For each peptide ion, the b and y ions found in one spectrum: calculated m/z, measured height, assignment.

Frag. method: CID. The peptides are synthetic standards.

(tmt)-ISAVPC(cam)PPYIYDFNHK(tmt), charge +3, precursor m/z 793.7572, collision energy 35
1605.818 0.01 [b12+]
1522.789 0.02 [y10+]
1425.736 0.03 [y9+]
1328.684 0.03 [y8+]
1327.728 0.02 [b10+]
1214.644 0.03 [b9+]
1165.620 0.05 [y7+]
1052.536 0.14 [y6+]
1051.581 0.01 [b8+]
1019.009 0.03 [y15++]
1002.498 0.04 [b15++]
975.493 0.01 [y14++]
939.974 0.02 [y13++]
890.440 0.22 [y12++]
889.473 0.09 [y5+]
857.475 0.35 [b6+]
841.914 0.02 [y11++]
774.446 0.10 [y4+]
761.898 1.00 [y10++]
713.372 0.02 [y9++]
697.445 0.02 [b5+]
627.378 0.06 [y3+]
600.392 0.39 [b4+]
583.314 0.04 [y7++]
513.335 0.07 [y2+]
501.323 0.11 [b3+]
445.240 0.02 [y5++]
430.286 0.03 [b2+]
387.727 0.02 [y4++]
376.276 0.09 [y1+]
343.254 0.03 [b1+]

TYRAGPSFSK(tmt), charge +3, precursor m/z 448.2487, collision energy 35
880.431 0.06 [b8+]
733.363 0.20 [b7+]
697.408 0.05 [y4+]
621.346 0.05 [y9++]
610.376 0.16 [y3+]
549.278 0.08 [b5+]
539.814 0.20 [y8++]
492.257 0.05 [b4+]
484.235 0.13 [b9++]
463.308 1.00 [y2+]
461.763 0.06 [y7++]
440.719 0.27 [b8++]
426.245 0.65 [y6++]
421.219 0.14 [b3+]
397.734 0.07 [y5++]
376.276 0.61 [y1+]
367.185 0.14 [b7++]
349.208 0.10 [y4++]
323.669 0.07 [b6++]
305.692 0.28 [y3++]
265.118 0.04 [b2+]
246.632 0.01 [b4++]
232.158 0.12 [y2++]

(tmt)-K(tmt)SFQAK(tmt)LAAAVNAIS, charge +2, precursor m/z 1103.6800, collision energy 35
1633.040 0.02 [b9+]
1619.932 0.01 [y14+]
1562.003 0.02 [b8+]
1490.966 0.03 [b7+]
1377.882 0.03 [b6+]
1257.773 0.01 [y11+]
1186.736 0.01 [y10+]
1051.159 0.77 [b14++]
1020.624 0.04 [b5+]
994.617 1.00 [b13++]
959.098 0.63 [b12++]
949.587 0.04 [b4+]
902.077 0.35 [b11++]
852.542 0.41 [b10++]
829.478 0.03 [y9+]
821.529 0.01 [b3+]
817.024 0.33 [b9++]
781.505 0.27 [b8++]
745.987 0.08 [b7++]
716.394 0.01 [y8+]
674.460 0.02 [b2+]
587.428 0.08 [b1+]

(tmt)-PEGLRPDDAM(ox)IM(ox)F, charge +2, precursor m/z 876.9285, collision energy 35
1440.735 0.04 [b11+]
1327.651 0.04 [b10+]
1297.592 0.17 [y11+]
1180.616 0.08 [b9+]
1109.579 0.75 [b8+]
994.552 0.58 [b7+]
971.385 0.12 [y8+]
794.389 0.79 [b12++]
782.472 0.38 [b5+]
759.305 0.04 [y6+]
720.871 0.58 [b11++]
664.329 0.33 [b10++]
644.278 0.17 [y5+]
626.371 0.12 [b4+]
590.812 0.08 [b9++]
555.293 1.00 [b8++]
497.780 0.54 [b7++]
456.266 0.33 [b2+]
426.206 0.08 [y3+]
313.122 0.08 [y2+]

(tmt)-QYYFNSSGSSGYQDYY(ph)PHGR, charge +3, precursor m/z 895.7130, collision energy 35
1813.787 0.01 [b14+]
1698.760 0.02 [b13+]
1653.633 0.01 [y14+]
1570.701 0.04 [b12+]
1566.601 0.02 [y13+]
1509.579 0.01 [y12+]
1422.547 0.03 [y11+]
1407.638 0.04 [b11+]
1350.616 0.14 [b10+]
1335.515 0.08 [y10+]
1278.494 0.10 [y9+]
1263.584 0.22 [b9+]
1256.010 0.07 [b19++]
1227.499 0.15 [b18++]
1176.552 0.15 [b8+]
1164.455 0.04 [y19++]
1119.531 0.22 [b7+]
1115.431 0.11 [y8+]
1032.499 0.17 [b6+]
1001.392 0.05 [y17++]
987.372 0.12 [y7+]
945.467 0.28 [b5+]
927.858 0.04 [y16++]
872.345 0.23 [y6+]
870.836 0.15 [y15++]
831.424 0.39 [b4+]
827.320 0.11 [y14++]
783.804 0.08 [y13++]
755.293 0.08 [y12++]
711.777 0.16 [y11++]
709.282 0.57 [y5+]
684.355 0.26 [b3+]
668.261 0.06 [y10++]
639.751 0.02 [y9++]
558.219 0.03 [y8++]
521.292 0.08 [b2+]
494.190 0.02 [y7++]
466.252 1.00 [y4+]
369.199 0.04 [y3+]
358.229 0.04 [b1+]
355.145 0.01 [y5++]

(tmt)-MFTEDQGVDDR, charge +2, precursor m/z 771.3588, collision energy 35
1367.599 0.22 [b10+]
1252.572 0.54 [b9+]
1181.507 0.14 [y10+]
1137.545 0.09 [b8+]
1038.476 0.06 [b7+]
1034.438 0.08 [y9+]
981.455 0.08 [b6+]
933.391 0.03 [y8+]
853.396 1.00 [b5+]
804.348 0.09 [y7+]
738.369 0.17 [b4+]
689.321 0.44 [y6+]
609.327 0.05 [b3+]
591.257 0.01 [y10++]
561.263 0.04 [y5+]
508.279 0.08 [b2+]
405.173 0.02 [y3+]
361.211 0.09 [b1+]
290.146 0.33 [y2+]

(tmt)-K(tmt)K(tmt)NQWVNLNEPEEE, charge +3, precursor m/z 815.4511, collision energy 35
1149.146 0.03 [b13++]
1084.625 0.12 [b12++]
973.411 0.04 [y8+]
971.578 1.00 [b10++]
907.056 0.21 [b9++]
850.035 0.08 [b8++]
793.493 0.08 [b7++]
736.471 0.12 [b6++]
686.937 0.03 [b5++]
593.897 0.02 [b4++]
529.868 0.01 [b3++]
503.198 0.14 [y4+]

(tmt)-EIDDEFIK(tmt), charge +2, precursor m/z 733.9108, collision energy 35
1108.609 0.22 [y7+]
1091.546 0.24 [b7+]
995.525 0.21 [y6+]
978.462 0.23 [b6+]
880.498 0.61 [y5+]
831.393 0.22 [b5+]
765.471 0.67 [y4+]
702.351 1.00 [b4+]
636.428 0.28 [y3+]
587.324 0.75 [b3+]
489.360 0.19 [y2+]
472.297 0.13 [b2+]
376.276 0.39 [y1+]
359.213 0.24 [b1+]

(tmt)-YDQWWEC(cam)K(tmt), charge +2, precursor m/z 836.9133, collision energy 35
1297.551 0.07 [b7+]
1280.593 0.23 [y7+]
1165.566 0.59 [y6+]
1137.520 0.29 [b6+]
1037.508 0.23 [y5+]
1008.478 0.19 [b5+]
851.428 0.32 [y4+]
822.398 0.20 [b4+]
665.349 0.23 [y3+]
636.319 0.22 [b3+]
536.306 0.39 [y2+]
508.260 1.00 [b2+]
393.234 0.11 [b1+]
376.276 0.09 [y1+]

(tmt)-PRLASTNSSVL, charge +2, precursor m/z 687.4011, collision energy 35
1242.700 0.02 [b10+]
1143.632 0.15 [b9+]
1056.600 0.05 [b8+]
969.568 0.05 [b7+]
855.525 0.02 [b6+]
754.477 0.01 [b5+]
707.357 0.01 [y7+]
667.445 0.03 [b4+]
621.854 0.77 [b10++]
620.325 0.02 [y6+]
596.408 0.02 [b3+]
572.320 1.00 [b9++]
528.804 0.12 [b8++]
524.293 0.02 [y10++]
519.277 0.02 [y5+]
485.288 0.09 [b7++]
483.324 0.01 [b2+]
428.266 0.02 [b6++]
231.170 0.02 [y2+]

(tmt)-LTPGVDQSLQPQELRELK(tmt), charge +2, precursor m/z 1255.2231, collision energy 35
1969.092 0.06 [y15+]
1912.070 0.02 [y14+]
1892.044 0.03 [b15+]
1813.002 0.15 [y13+]
1735.943 0.05 [b14+]
1697.975 1.00 [y12+]
1622.859 0.19 [b13+]
1569.916 0.13 [y11+]
1493.816 0.02 [b12+]
1482.884 0.07 [y10+]
1369.800 0.13 [y9+]
1365.758 0.02 [b11+]
1268.705 0.33 [b10+]
1241.741 0.45 [y8+]
1140.646 0.17 [b9+]
1084.100 0.41 [y17++]
1067.589 0.11 [b17++]
1033.576 0.80 [y16++]
1027.562 0.07 [b8+]
1016.630 0.05 [y6+]
1011.047 0.09 [b16++]
985.049 0.09 [y15++]
956.539 0.02 [y14++]
946.526 0.03 [b15++]
940.530 0.08 [b7+]
907.004 0.06 [y13++]
887.588 0.33 [y5+]
849.491 0.55 [y12++]
812.472 0.81 [b6+]
774.503 0.03 [y4+]
741.946 0.02 [y10++]
697.445 0.07 [b5+]
618.402 0.03 [y3+]
598.376 0.06 [b4+]
489.360 0.06 [y2+]
444.302 0.24 [b2+]
376.276 0.03 [y1+]

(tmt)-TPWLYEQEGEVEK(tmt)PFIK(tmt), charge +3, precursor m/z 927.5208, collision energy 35
1891.058 0.02 [y12+]
1762.015 0.02 [y11+]
1690.816 0.14 [b12+]
1633.957 0.04 [y10+]
1561.774 0.06 [b11+]
1504.914 0.07 [y9+]
1462.705 0.14 [b10+]
1447.892 0.02 [y8+]
1333.663 0.04 [b9+]
1318.850 0.07 [y7+]
1276.641 0.44 [b8+]
1225.672 0.69 [y16++]
1219.781 0.13 [y6+]
1203.143 0.25 [b16++]
1177.146 0.05 [y15++]
1147.599 0.14 [b7+]
1146.601 0.17 [b15++]
1090.739 0.18 [y5+]
1084.106 0.15 [y14++]
1073.067 0.03 [b14++]
1027.564 0.41 [y13++]
1024.541 0.86 [b13++]
1019.540 0.16 [b6+]
946.032 0.17 [y12++]
890.497 0.21 [b5+]
881.511 0.24 [y11++]
817.482 0.10 [y10++]
752.961 0.31 [y9++]
733.481 1.00 [y4+]
727.434 0.24 [b4+]
724.450 0.03 [y8++]
659.929 0.25 [y7++]
636.428 0.07 [y3+]
614.350 0.11 [b3+]
610.394 0.13 [y6++]
545.873 0.45 [y5++]
489.360 0.11 [y2+]
428.271 0.02 [b2+]
376.276 0.36 [y1+]
331.218 0.19 [b1+]

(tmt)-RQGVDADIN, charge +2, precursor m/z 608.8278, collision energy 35
1084.595 0.01 [b8+]
971.511 0.01 [b7+]
785.447 0.04 [b5+]
670.420 0.01 [b4+]
571.351 0.02 [b3+]
542.801 0.21 [b8++]
514.330 0.01 [b2+]
486.259 1.00 [b7++]
428.746 0.03 [b6++]
393.227 0.50 [b5++]
386.271 0.01 [b1+]

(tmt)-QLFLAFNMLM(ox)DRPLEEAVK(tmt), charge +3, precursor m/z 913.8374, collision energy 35
1191.642 0.29 [y18++]
1182.618 0.14 [b18++]
1135.100 0.14 [y17++]
1033.044 0.14 [b15++]
1014.603 0.29 [y7+]
1005.023 0.29 [y15++]
969.505 0.14 [y14++]
895.971 0.29 [y13++]
863.455 0.29 [b12++]
802.502 0.14 [b5+]
731.465 0.14 [b4+]
675.424 0.14 [y4+]
618.381 0.29 [b3+]
585.856 1.00 [y8++]
471.313 0.14 [b2+]
376.276 0.29 [y1+]
358.229 0.14 [b1+]